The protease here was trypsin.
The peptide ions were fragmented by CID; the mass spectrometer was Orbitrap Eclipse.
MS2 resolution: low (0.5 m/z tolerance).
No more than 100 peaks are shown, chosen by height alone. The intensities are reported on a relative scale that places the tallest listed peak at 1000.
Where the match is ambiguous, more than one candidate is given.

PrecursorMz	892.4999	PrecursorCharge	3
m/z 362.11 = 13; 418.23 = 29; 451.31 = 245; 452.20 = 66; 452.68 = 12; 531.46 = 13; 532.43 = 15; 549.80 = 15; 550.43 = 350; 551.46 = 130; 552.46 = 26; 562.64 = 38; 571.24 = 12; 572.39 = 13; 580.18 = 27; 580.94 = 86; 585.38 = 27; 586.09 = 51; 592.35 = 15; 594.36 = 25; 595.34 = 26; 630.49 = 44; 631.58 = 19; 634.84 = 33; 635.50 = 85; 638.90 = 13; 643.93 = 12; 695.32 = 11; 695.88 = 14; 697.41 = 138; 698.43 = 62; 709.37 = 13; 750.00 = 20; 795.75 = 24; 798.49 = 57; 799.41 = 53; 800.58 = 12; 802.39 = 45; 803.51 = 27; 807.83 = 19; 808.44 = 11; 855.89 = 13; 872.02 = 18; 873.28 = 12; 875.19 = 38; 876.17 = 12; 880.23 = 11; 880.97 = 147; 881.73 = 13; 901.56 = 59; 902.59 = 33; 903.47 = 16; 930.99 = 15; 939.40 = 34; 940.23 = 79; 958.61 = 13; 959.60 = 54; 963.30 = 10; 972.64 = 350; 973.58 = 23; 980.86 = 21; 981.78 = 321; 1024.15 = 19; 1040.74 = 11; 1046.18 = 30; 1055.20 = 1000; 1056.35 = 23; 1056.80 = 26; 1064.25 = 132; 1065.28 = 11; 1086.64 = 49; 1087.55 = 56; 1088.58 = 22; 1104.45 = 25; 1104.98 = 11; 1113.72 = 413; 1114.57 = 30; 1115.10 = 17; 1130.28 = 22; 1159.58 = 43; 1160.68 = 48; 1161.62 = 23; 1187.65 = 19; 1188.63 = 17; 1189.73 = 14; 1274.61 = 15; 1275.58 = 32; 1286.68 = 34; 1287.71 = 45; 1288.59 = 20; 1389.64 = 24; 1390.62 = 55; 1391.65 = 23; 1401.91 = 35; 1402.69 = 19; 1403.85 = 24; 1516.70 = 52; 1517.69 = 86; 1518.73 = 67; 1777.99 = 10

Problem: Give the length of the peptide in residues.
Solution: The peptide has 19 residues.

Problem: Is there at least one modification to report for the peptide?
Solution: Yes. Present: a TMTpro tag on the N-terminus and a TMTpro tag on K19.

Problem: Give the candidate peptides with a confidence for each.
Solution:
  [+304.2071]-ILVGDVGQTVDDPYTTFVK[+304.2071] | 99%

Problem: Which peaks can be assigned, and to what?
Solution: b1 418.23 | y1 451.31 | y1 iso1 452.20 | y2 550.43 | y2 iso1 551.46 | b9-H2O++ 585.38 | b9++ 594.36 | b3 630.49 | b3 iso1 631.58 | b10-H2O++ 634.84 | y3 697.41 | y3 iso1 698.43 | y4 798.49 | b5 802.39 | b5 iso1 803.51 | b6 901.56 | b6 iso1 902.59 | b15++ 939.40 | b8 1086.64 | y7 1159.58 | b9 1187.65 | b9 iso1 1188.63 | b10 1286.68 | y9 1389.64 | b11 1401.91 | b12 1516.70

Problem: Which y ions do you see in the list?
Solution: y1, y2, y3, y4, y7 and y9.

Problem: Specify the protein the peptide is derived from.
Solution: Cofilin-1 (Cfl1, P18760), residues 55 to 73.

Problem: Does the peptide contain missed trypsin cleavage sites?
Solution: None present.